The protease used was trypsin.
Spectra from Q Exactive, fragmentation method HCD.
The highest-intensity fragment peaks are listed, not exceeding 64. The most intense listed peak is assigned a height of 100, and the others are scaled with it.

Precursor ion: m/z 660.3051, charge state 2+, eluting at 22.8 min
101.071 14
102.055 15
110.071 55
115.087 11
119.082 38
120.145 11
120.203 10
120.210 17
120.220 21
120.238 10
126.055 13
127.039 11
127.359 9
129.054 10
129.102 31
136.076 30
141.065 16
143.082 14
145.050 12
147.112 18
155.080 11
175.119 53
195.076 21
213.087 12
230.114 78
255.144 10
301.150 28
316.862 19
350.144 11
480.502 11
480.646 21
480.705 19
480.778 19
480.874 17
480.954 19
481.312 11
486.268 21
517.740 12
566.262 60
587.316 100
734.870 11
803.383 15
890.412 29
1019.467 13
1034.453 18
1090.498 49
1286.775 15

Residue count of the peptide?
It has 12 residues.

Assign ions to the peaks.
y1+: 175.119
y4+: 486.268
y5+: 587.316
y7+: 803.383
y8+: 890.412
y9+: 1019.467
y10+: 1090.498
b2+: 230.114
b3+: 301.150
b2-NH3+: 213.087
imm(Q): 101.071
imm(E): 102.055

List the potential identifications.
TQAESTN[Deamidated]TPVDR
Probability: 0.98

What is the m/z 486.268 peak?
What appears at m/z 486.268 is y4+, namely the last 4 residues (PVDR), charge 1+.

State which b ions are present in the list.
b2 and b3.